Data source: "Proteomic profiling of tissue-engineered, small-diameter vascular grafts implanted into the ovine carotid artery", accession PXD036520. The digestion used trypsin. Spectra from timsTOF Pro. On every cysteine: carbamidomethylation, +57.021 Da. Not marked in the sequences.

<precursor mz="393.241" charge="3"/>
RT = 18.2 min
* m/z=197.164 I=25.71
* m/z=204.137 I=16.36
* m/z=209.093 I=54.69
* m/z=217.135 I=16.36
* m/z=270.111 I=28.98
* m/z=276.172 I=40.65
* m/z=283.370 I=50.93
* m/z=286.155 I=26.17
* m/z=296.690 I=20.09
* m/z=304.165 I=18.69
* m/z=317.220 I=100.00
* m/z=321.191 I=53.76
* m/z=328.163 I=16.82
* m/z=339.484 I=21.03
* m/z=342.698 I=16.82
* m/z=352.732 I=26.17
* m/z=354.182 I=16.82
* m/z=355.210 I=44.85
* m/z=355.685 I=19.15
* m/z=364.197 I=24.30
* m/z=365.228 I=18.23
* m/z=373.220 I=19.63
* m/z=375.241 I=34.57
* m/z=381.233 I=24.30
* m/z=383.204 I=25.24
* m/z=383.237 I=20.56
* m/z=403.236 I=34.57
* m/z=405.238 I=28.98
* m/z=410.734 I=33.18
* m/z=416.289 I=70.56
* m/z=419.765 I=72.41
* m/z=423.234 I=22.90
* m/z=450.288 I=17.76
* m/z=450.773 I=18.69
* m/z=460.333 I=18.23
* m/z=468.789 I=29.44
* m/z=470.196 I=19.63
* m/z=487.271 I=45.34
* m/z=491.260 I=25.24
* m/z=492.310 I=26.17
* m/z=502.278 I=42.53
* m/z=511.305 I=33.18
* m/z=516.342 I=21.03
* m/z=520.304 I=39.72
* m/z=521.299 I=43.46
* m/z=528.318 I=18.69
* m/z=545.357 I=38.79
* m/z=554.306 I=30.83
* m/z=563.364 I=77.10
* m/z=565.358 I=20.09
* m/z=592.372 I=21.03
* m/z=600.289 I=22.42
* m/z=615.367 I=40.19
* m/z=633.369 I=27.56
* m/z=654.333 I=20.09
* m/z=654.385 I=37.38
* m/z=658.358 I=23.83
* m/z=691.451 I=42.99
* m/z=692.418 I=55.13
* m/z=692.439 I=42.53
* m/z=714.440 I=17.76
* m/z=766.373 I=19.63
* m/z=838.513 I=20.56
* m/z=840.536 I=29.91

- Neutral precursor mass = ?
  Mass (neutral) 1176.701 Da, computed as (m/z − 1.00728) × 3.

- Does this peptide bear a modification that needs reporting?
  No, none.

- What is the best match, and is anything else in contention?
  {"NKPFKFVLGK": "99%"}

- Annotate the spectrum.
  204.137 y2
317.220 y3
416.289 y4
563.364 y5
691.451 y6
838.513 y7
419.765 y7²⁺
487.271 b4
615.367 b5
375.241 KFV internal

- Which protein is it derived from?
  Uncharacterized protein (FKBP1A, A0AC11E5M0), residues 44 to 53 (other genes whose proteins hold it: 2).

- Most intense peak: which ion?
  What appears at m/z 317.220 is y3, namely the last 3 residues (LGK), charge 1+.